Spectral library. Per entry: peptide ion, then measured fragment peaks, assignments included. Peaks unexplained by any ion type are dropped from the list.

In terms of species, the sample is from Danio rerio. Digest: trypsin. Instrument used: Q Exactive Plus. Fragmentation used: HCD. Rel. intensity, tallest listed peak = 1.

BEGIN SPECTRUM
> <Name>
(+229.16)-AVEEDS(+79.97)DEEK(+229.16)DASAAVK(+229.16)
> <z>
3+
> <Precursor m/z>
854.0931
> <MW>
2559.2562
# Product m/z	RelativeIntensity	assignment
230.1694	0.115	intact tag
273.2113	0.017	a(1)
301.2062	0.052	b(1)
372.2788	0.010	a(2)
376.2742	0.074	y(1)
400.2743	0.033	b(2)
475.3425	0.023	y(2)
529.3171	0.027	b(3)
546.3791	0.029	y(3)
617.4158	0.021	y(4)
624.3874	0.039	y(8)^2+
658.3571	0.017	b(4)
688.9081	0.027	y(9)^2+
704.4469	0.026	y(5)
744.4229	0.012	y(10)-H2O^2+
753.4293	0.081	y(10)^2+
773.3822	0.047	b(5)
775.4842	0.065	y(6)
786.8861	0.013	b(10)-H3PO4^2+
810.9437	0.030	y(11)^2+
821.4299	1.000	p-H3PO4^3+
835.8785	0.011	b(10)^2+
842.4064	0.022	b(6)-H3PO4
844.4034	0.046	b(11)-H3PO4^2+
845.4604	0.026	y(12)-H3PO4^2+
848.0852	0.044	p-H2O^3+
879.9208	0.011	b(12)-H3PO4^2+
890.5099	0.018	y(7)
893.3912	0.031	b(11)^2+
902.9669	0.012	y(13)-H3PO4^2+
957.4321	0.031	b(7)-H3PO4
967.4882	0.016	y(14)-H3PO4^2+
994.4733	0.014	b(15)-H3PO4^2+
1032.0079	0.021	y(15)-H3PO4^2+
1044.0134	0.013	b(16)-H3PO4^2+
1055.4081	0.011	b(7)
1081.5432	0.019	y(16)-H3PO4^2+
END SPECTRUM
Chance of being right: 99%

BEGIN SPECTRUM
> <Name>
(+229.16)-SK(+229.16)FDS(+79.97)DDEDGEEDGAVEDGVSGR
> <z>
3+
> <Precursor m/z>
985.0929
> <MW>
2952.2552
# Product m/z	RelativeIntensity	assignment
175.1181	0.097	y(1)
230.1693	0.339	intact tag
319.1707	0.058	y(3)
468.7792	0.374	b(4)^2+
475.2601	0.559	y(5)
503.2899	0.156	b(5)-H3PO4^2+
560.8026	0.261	b(6)-H3PO4^2+
590.2876	0.113	y(6)
609.7917	0.101	b(6)^2+
618.3157	0.233	b(7)-H3PO4^2+
667.3032	0.107	b(7)^2+
719.3292	0.112	y(7)
740.3501	0.316	b(9)-H3PO4^2+
789.3375	0.120	b(9)^2+
818.3964	0.093	y(8)
833.3817	0.103	b(11)-H3PO4^2+
897.9015	0.050	b(12)-H3PO4^2+
946.4478	0.420	y(10)
952.4272	1.000	p-H3PO4^3+
955.4130	0.161	b(13)-H3PO4^2+
1019.4429	0.050	b(15)-H3PO4^2+
1061.4811	0.112	y(11)
1190.5198	0.100	y(12)
1376.5901	0.168	y(14)
1620.6667	0.058	y(16)
END SPECTRUM
Chance of being right: 95%

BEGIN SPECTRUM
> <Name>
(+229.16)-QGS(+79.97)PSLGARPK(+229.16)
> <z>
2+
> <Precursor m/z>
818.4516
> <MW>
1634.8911
# Product m/z	RelativeIntensity	assignment
230.1695	0.071	intact tag
330.2327	0.013	a(1)
358.2276	0.034	b(1)
415.2491	0.014	b(2)
473.3270	0.034	y(2)
484.2703	0.172	b(3)-H3PO4
527.8304	0.023	y(8)^2+
757.4859	0.025	y(5)
769.4616	1.000	p-H3PO4^2+
809.4473	0.024	p-H2O^2+
809.9385	0.025	p-NH3^2+
1054.6538	0.158	y(8)
1180.6969	0.023	y(10)-H3PO4
END SPECTRUM
Chance of being right: 99%